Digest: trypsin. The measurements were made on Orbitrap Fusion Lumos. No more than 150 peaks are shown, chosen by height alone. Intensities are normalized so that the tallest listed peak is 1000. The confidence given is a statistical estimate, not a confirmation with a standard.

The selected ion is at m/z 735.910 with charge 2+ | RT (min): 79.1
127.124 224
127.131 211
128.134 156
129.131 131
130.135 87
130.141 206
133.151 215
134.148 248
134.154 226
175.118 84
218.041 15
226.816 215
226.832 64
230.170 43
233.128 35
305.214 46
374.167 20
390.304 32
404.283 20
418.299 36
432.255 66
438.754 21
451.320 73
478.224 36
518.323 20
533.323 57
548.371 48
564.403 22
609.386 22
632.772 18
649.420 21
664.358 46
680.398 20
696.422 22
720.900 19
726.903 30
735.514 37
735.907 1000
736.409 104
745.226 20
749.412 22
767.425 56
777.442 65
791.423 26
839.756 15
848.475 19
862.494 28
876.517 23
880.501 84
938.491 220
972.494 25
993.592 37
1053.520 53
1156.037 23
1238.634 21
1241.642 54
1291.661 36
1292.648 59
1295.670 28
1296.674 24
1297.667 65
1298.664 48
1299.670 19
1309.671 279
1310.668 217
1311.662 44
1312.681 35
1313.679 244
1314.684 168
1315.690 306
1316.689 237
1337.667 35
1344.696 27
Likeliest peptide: (tmtpro)-IDFSLISSER [99%]
PTMs: a TMTpro tag on the N-terminus; Monoisotopic mass: 1469.8050 Da; Share of listed intensity explained: 55%; Backbone bonds with an ion: 7 of 9; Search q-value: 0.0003; Residues whose order the peaks leave open: S7-E9
Assigned peaks: 735.907 (prec(2+)), 134.148 (tag reporter), 134.154 (tag reporter), 127.124 (tag reporter), 938.491 (y8), 133.151 (tag reporter), 127.131 (tag reporter), 130.141 (tag reporter), 128.134 (tag reporter), 129.131 (tag reporter), 736.409 (prec(2+) iso1), 130.135 (tag reporter), 175.118 (y1), 880.501 (b5), 533.323 (b2), 767.425 (b4), 1053.520 (y9), 305.214 (cleaved tag), 993.592 (b6), 478.224 (y4), 418.299 (b1), 390.304 (a1), 726.903 (prec-H2O(2+)), 862.494 (b5-H2O), 791.423 (y7), 749.412 (b4-H2O), 680.398 (b3), 374.167 (y3-NH3)
Probably co-isolated: (tmtpro)-SNTGLVIDPYFSGTK(tmtpro)/3 at m/z 736.41, with 451.320 (y1), 609.386 (y3), 664.358 (b4), 696.422 (y4), 777.442 (b5)